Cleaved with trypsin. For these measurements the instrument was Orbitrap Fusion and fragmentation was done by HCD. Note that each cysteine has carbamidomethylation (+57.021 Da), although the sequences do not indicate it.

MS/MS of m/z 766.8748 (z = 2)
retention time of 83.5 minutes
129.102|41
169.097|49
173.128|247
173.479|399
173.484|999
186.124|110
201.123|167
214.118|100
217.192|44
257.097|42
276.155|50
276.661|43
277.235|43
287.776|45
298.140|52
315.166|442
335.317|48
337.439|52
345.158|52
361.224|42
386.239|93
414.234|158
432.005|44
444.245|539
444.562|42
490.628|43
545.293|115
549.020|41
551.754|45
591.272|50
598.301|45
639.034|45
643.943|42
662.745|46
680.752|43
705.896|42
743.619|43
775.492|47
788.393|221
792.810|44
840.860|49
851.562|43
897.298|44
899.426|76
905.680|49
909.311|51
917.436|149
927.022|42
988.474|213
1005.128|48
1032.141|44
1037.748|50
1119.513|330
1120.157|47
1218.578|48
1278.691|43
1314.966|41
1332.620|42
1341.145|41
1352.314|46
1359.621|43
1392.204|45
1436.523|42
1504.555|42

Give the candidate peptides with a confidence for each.
SINVMAEGWTPAEK (99%)

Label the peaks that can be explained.
y1-H2O (129.102) | int(PA) (169.097) | a2 (173.128) | int(NV-CO) (186.124) | b2 (201.123) | int(NV) (214.118) | y2 (276.155) | b3-NH3 (298.140) | b3 (315.166) | int(NVM) (345.158) | a4 (386.239) | b4 (414.234) | y4 (444.245) | y5 (545.293) | b6-H2O (598.301) | y7 (788.393) | y8-H2O (899.426) | y8 (917.436) | y10 (1119.513) | y11 (1218.578) | y12 (1332.620)

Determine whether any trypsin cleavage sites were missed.
No missed sites.

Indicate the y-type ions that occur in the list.
y2, y4, y5, y7, y8, y10, y11 and y12.

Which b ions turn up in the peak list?
b2, b3 and b4.